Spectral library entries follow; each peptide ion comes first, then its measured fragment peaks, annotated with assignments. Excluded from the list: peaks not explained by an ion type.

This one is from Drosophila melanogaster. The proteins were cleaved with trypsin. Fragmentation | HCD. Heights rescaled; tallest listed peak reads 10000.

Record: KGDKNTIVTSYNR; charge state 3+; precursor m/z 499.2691
173.129 601 [int(VT-CO)]
175.120 1334 [y1]
183.114 780 [int(VT-H2O)]
201.124 732 [int(VT)]
243.146 806 [int(KN)]
370.209 554 [b7-H2O^2]
379.216 562 [b7^2]
429.249 550 [b4]
452.228 1198 [y3]
539.260 3655 [y4]
626.328 699 [b6-H2O]
640.308 10000 [y5]
644.339 1163 [b6]
721.362 619 [y6-H2O]
739.376 7744 [y6]
757.423 1109 [b7]
ID confidence: 0.99

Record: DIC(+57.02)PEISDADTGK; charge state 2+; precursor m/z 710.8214
129.103 3111 [y1-H2O]
133.044 9100 [immonium C(cam)]
147.113 1649 [y1]
201.125 5637 [a2]
229.119 2295 [b2]
305.183 1275 [y3]
693.308 3851 [y7]
806.389 1804 [y8]
1032.489 10000 [y10]
ID confidence: 0.99

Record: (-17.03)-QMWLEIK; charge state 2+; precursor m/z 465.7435
104.054 558 [immonium M]
129.103 1693 [y1-H2O]
130.087 1538 [y1-NH3]
147.114 3558 [y1]
159.092 10000 [immonium W]
215.086 1187 [a2]
215.140 923 [int(LE-CO)]
243.135 1611 [int(LE)]
260.198 3718 [y2]
336.193 1172 [y5-NH3^2]
356.219 467 [int(LEI)]
371.230 4748 [y3-H2O]
389.241 2620 [y3]
429.159 2351 [b3]
429.214 798 [int(WLE)]
502.325 3524 [y4]
688.405 2366 [y5]
ID confidence: 0.99